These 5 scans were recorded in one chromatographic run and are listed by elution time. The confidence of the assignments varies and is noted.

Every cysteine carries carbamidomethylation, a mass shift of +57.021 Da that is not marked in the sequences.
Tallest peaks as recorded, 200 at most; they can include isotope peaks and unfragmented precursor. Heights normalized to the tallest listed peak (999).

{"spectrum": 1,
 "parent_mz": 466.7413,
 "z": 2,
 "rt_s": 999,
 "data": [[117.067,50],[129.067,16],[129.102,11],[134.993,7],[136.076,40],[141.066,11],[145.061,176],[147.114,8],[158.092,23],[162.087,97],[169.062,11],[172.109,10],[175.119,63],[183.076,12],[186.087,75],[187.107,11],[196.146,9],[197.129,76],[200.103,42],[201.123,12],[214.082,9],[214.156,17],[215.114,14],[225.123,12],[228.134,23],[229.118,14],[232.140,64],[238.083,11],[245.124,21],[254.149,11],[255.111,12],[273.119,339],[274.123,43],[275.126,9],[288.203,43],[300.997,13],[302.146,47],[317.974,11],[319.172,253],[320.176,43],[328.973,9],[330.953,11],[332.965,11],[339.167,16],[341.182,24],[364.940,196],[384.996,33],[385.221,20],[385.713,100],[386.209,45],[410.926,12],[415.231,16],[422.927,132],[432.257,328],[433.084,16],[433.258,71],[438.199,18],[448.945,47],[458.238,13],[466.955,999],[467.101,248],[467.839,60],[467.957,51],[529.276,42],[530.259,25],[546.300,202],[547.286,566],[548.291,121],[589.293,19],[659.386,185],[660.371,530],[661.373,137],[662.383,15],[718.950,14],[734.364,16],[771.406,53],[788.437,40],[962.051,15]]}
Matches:
1. SGQLN(+0.98)LSGR (confidence 90%)
PTMs: deamidation on N5; Theoretical neutral mass: 931.4723 Da; Protein: Leucine-rich repeat-containing protein 40 (LRRC40, Q9H9A6); Precursor neutral mass: 931.468 Da; Stretches of unproven order: S1-G2
Labelled peaks:
a2: 117.067
b2: 145.061
y1-NH3: 158.092
y1: 175.119
GQ internal: 186.087
LS internal: 201.123
y2-NH3: 215.114
LN(+0.98) internal: 229.118
y2: 232.140
a3: 245.124
b3-H2O: 255.111
b3: 273.119
b3 M+1: 274.123
b3 M+2: 275.126
y3-NH3: 302.146
y3: 319.172
y3 M+1: 320.176
y7-H2O 2+: 385.713
b4: 386.209
y4-NH3: 415.231
y4: 432.257
y4 M+1: 433.258
prec-NH3 2+: 458.238
y5-H2O: 529.276
y5-NH3: 530.259
y5: 547.286
y5 M+1: 548.291
y6: 660.371
y6 M+1: 661.373
y7-NH3: 771.406
y7: 788.437

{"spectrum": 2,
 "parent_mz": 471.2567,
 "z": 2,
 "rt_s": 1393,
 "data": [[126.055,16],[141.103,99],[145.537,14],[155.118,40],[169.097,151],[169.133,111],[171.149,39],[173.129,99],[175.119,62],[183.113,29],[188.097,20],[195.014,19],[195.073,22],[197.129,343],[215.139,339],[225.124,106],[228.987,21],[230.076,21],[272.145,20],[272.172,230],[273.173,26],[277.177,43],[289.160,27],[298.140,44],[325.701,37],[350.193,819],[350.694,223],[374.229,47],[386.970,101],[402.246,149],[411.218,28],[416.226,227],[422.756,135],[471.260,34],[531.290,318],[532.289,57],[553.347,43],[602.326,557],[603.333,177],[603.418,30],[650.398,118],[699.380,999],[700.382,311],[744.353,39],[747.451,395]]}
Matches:
1. (+42.01)-SLPAEINR (confidence 99%)
PTMs: acetylation on the N-terminus; Theoretical neutral mass: 940.4978 Da; Protein: Leucine-rich repeat-containing protein 40 (LRRC40, Q9H9A6); Precursor neutral mass: 940.499 Da; Stretches of unproven order: S1-L2
Labelled peaks:
PA-CO internal: 141.103
PA internal: 169.097
y1: 175.119
a2: 215.139
b2-H2O: 225.124
y2: 289.160
PAE internal: 298.140
y6 2+: 350.193
y6 2+ M+1: 350.694
y3: 402.246
b4: 411.218
prec 2+: 471.260
y4: 531.290
y4 M+1: 532.289
y5: 602.326
y5 M+1: 603.333
y6: 699.380
y6 M+1: 700.382

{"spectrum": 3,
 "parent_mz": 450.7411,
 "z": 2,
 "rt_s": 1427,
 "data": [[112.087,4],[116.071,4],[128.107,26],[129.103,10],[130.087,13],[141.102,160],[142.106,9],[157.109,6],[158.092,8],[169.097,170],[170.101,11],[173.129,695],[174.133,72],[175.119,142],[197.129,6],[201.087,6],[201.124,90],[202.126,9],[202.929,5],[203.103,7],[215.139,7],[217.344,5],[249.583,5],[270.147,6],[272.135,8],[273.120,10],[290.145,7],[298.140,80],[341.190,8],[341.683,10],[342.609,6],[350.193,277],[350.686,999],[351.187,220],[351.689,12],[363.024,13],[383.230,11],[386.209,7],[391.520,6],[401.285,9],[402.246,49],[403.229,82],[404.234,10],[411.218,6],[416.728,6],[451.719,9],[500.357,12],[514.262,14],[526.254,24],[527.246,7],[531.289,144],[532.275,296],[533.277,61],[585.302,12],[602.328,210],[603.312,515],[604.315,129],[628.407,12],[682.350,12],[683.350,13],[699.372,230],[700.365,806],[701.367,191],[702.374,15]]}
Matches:
1. SLPAEIN(+0.98)R (confidence 90%)
PTMs: deamidation on N7; Theoretical neutral mass: 899.4712 Da; Protein: Leucine-rich repeat-containing protein 40 (LRRC40, Q9H9A6); Precursor neutral mass: 899.468 Da; Stretches of unproven order: S1-L2
Labelled peaks:
Imm-R-NH3: 112.087
PA-CO internal: 141.102
PA-CO internal M+1: 142.106
y1-H2O: 157.109
y1-NH3: 158.092
PA internal: 169.097
PA internal M+1: 170.101
a2: 173.129
a2 M+1: 174.133
y1: 175.119
AE internal: 201.087
b2: 201.124
b2 M+1: 202.126
y2-H2O: 272.135
y2-NH3: 273.120
y2: 290.145
PAE internal: 298.140
y6-H2O 2+: 341.683
y6 2+: 350.686
y6 2+ M+1: 351.187
y6 2+ M+2: 351.689
y3-NH3: 386.209
y3: 403.229
y3 M+1: 404.234
y4-H2O: 514.262
PAEIN(+0.98) internal: 526.254
y4: 532.275
y4 M+1: 533.277
y5-H2O: 585.302
y5: 603.312
y5 M+1: 604.315
y6-H2O: 682.350
y6: 700.365
y6 M+1: 701.367
y6 M+2: 702.374

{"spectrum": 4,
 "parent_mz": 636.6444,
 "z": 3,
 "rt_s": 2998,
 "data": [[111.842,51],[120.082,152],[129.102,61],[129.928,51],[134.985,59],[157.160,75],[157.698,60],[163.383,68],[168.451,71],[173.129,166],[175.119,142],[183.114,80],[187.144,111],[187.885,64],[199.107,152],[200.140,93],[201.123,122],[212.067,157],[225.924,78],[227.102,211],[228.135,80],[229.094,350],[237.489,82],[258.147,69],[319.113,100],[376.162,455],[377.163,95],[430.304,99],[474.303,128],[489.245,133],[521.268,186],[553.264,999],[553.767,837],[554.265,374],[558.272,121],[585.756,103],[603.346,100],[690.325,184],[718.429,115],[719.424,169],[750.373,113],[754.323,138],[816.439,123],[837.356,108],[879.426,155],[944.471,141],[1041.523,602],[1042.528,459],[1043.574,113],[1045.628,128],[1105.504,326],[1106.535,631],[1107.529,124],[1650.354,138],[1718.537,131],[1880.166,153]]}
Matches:
1. NNFLNSLPEEM(+15.99)ESLVR (confidence 99%)
PTMs: oxidation on M11; Theoretical neutral mass: 1906.9095 Da; Protein: Leucine-rich repeat-containing protein 40 (LRRC40, Q9H9A6); Precursor neutral mass: 1906.911 Da; Stretches of unproven order: N5-S6, P8-E9, E10-M11, S13-V15
Labelled peaks:
Imm-F: 120.082
y1: 175.119
b2-NH3: 212.067
b2: 229.094
b3: 376.162
b3 M+1: 377.163
y4: 474.303
b4: 489.245
y9-CH4SO 2+: 521.268
y9 2+: 553.264
y9 2+ M+1: 553.767
y9 2+ M+2: 554.265
y5: 603.346
b6: 690.325
y7: 879.426
y8-CH4SO: 944.471
y9-CH4SO: 1041.523
y9-CH4SO M+1: 1042.528

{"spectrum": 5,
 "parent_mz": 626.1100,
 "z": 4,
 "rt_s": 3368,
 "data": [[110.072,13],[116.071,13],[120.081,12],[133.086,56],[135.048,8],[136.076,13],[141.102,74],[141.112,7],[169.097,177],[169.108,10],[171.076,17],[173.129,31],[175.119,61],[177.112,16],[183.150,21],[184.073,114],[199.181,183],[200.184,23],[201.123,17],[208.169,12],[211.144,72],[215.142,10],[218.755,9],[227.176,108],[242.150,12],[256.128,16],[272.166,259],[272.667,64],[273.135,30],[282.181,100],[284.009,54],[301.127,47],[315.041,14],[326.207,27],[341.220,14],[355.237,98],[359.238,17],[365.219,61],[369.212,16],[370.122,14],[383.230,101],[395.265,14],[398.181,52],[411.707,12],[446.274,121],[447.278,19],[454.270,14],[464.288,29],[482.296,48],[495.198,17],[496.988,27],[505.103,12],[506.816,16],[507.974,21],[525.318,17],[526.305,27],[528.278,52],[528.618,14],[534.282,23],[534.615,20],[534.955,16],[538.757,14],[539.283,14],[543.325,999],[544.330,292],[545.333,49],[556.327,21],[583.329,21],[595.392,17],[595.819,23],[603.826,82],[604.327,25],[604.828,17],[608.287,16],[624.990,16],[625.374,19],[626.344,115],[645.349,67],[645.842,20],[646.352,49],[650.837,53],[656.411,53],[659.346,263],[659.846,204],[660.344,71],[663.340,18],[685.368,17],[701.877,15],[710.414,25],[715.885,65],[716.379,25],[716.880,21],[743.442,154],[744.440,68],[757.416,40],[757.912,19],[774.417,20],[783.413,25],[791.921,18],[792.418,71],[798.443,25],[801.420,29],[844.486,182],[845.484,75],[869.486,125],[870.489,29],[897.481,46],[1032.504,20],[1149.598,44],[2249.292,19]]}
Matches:
1. LLPALTVLDIHDNQLTSLPSAIR isolated at M+1 (confidence 60%)
2. LLPALTVLDIHDN(+0.98)QLTSLPSAIR (confidence 15%)
3. LLPALTVLDIHDNQ(+0.98)LTSLPSAIR (confidence 10%)
Protein: Leucine-rich repeat-containing protein 40 (LRRC40, Q9H9A6); Precursor neutral mass: 2500.411 Da (M+1 peak)
Labelled peaks (top candidate):
Imm-H: 110.072
PA-CO internal: 141.102
PA internal: 169.097
TV-CO internal: 173.129
y1: 175.119
LP-CO internal: 183.150
a2: 199.181
a2 M+1: 200.184
TV internal: 201.123
LP internal: 211.144
b2: 227.176
QL internal: 242.150
PSA internal: 256.128
y5 2+: 272.166
y5 2+ M+1: 272.667
LPA internal: 282.181
y3: 359.238
LPSA internal: 369.212
PALT internal: 383.230
b4: 395.265
y4: 446.274
y4 M+1: 447.278
PALTV internal: 482.296
HDNQ internal: 495.198
y5-H2O: 525.318
y5: 543.325
y5 M+1: 544.330
y5 M+2: 545.333
y6: 656.411
y7: 743.442
y7 M+1: 744.440
y14-NH3 2+: 774.417
y8: 844.486
y8 M+1: 845.484

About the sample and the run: Sample organism: Homo sapiens. Cleavage enzyme: trypsin. The data were collected using HCD fragmentation.